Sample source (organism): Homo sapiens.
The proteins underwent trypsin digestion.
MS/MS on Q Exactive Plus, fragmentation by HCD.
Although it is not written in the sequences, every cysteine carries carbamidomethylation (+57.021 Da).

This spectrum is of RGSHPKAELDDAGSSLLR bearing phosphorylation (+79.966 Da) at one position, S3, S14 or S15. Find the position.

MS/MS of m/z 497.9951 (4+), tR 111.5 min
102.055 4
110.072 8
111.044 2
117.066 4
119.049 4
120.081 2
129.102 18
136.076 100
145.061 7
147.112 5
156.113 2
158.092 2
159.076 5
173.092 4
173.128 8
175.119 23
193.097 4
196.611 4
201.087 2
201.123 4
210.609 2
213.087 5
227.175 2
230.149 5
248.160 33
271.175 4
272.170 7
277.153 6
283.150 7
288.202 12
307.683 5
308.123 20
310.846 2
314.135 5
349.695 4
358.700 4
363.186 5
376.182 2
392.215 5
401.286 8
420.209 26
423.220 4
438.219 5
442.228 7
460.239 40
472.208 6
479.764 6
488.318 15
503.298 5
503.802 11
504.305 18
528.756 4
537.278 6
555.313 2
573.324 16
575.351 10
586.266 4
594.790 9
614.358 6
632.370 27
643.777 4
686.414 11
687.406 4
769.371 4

The peptide is RGS(ph)HPKAELDDAGSSLLR, with the modification on S3. Ion evidence (b(5)(2+) at 308.123, y(5) at 575.351 and y(6) at 632.370) fits S3, not S14. It is S3, and not S15, that fits b(5)(2+) at 308.123, y(4) at 488.318 and y(6) at 632.370.

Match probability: 99%
Fragment assignments:
y(6): 632.370
b(4)-H3PO4: 420.209
y(1): 175.119
b(5)(2+): 308.123
y(4): 488.318
y(2): 288.202
y(5): 575.351
b(11)-H3PO4(2+): 594.790
y(3): 401.286
imm H: 110.072
b(3)-H3PO4: 283.150
b(10)-H3PO4(2+): 537.278
b(9)-H3PO4(2+): 479.764
y(6)-H2O: 614.358
b(8)(2+): 472.208
y(6)-H2O(2+): 307.683
b(8)-H3PO4(2+): 423.220
imm E: 102.055
y(2)-NH3: 271.175
b(10)(2+): 586.266
b(9)(2+): 528.756
b(11)(2+): 643.777
b(7)-H3PO4(2+): 358.700
b(4)-H3PO4(2+): 210.609
y(1)-NH3: 158.092